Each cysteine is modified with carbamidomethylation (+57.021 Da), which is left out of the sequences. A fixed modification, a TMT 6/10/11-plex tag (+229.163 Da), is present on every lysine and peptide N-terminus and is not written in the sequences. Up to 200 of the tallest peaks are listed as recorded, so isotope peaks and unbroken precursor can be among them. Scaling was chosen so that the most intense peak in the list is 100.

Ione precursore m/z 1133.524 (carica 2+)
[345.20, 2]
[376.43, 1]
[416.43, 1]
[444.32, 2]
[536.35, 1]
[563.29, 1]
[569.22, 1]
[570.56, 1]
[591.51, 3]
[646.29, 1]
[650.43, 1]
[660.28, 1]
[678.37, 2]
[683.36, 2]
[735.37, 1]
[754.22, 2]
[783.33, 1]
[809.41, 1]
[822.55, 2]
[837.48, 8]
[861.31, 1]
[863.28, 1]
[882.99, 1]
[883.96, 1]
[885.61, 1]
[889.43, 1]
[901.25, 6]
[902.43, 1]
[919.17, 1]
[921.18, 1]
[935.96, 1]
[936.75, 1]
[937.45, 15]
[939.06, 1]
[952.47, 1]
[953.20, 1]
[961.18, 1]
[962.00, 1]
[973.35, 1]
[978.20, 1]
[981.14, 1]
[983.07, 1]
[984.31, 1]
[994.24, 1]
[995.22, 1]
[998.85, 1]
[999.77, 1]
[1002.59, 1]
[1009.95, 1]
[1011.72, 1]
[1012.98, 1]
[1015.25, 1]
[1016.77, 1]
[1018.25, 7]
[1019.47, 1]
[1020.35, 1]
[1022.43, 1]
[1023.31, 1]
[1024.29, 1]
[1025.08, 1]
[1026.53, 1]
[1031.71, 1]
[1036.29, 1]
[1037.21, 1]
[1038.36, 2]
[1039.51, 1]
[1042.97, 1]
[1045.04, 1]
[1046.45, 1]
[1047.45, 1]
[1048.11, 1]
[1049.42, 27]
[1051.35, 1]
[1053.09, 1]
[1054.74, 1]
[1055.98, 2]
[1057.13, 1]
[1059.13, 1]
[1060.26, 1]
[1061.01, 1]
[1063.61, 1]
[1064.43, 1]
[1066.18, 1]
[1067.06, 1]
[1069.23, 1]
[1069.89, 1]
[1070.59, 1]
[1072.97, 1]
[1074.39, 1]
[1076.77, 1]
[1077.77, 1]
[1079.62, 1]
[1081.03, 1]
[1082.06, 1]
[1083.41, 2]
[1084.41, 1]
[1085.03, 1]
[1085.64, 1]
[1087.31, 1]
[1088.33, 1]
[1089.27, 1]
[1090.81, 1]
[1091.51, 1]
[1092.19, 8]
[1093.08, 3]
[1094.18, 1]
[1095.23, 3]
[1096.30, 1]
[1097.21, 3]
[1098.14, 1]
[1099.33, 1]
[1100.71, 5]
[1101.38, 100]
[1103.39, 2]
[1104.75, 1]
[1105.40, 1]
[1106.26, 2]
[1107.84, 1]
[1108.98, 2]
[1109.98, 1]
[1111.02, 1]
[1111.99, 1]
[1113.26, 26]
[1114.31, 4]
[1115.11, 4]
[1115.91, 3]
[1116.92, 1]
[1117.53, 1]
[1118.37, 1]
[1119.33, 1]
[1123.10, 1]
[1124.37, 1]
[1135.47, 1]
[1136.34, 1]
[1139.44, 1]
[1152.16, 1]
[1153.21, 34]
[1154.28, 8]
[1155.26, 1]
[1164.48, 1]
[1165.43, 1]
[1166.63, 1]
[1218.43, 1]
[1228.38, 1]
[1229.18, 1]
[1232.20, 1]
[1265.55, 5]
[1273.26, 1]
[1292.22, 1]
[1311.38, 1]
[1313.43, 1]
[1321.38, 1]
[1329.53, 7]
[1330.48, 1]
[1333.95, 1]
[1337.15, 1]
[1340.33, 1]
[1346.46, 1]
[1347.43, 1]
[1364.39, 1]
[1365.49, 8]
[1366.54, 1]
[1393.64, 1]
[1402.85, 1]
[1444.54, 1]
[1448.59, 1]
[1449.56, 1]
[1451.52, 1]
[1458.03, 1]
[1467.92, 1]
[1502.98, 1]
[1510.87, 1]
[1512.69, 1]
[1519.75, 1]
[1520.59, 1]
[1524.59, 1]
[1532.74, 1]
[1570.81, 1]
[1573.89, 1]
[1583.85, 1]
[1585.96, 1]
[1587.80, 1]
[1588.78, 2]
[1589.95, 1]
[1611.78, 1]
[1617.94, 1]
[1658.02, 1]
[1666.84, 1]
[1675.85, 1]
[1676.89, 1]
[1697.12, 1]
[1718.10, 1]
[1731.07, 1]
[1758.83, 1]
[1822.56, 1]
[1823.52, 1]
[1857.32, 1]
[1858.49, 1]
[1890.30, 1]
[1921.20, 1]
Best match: DVFSGSDTDPDM[Oxidation]AFCK (prob. 99%)
Chemical formula: C91[13C]8H150N20[15N]2O34S2; Cleavages seen: 8 of 15; Protein match: Multifunctional procollagen lysine hydroxylase and glycosyltransferase LH3 (PLOD3, O60568); Residues: 480-495; Taxon: Homo sapiens; Stretches of unproven order: D1-V2, G5-D7, P10-D11, M12-A13, F14-K16
Peak assignments:
444.32 → b2
591.51 → b3
678.37 → b4
683.36 → y3
901.25 → y5
902.43 → y5 13C
937.45 → b7
1038.36 → b8
1039.51 → b8 13C
1113.26 → y7
1114.31 → y7 13C
1153.21 → b9
1154.28 → b9 13C
1329.53 → y9
1330.48 → y9 13C
1365.49 → b11
1366.54 → b11 13C
1588.78 → y12
1589.95 → y12 13C

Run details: Organism: Homo sapiens. Sample details: run type: fraction series; material: hiPSC-derived pancreatic endocrine cells and adult pancreatic islets (mixed in TMT pool); extract: basic pH reversed-phase peptide fraction. Protein digestion was performed with trypsin. Instrument: Orbitrap Fusion; fragmentation: CID. Fragments were measured at unit resolution, so match them within 0.5 m/z.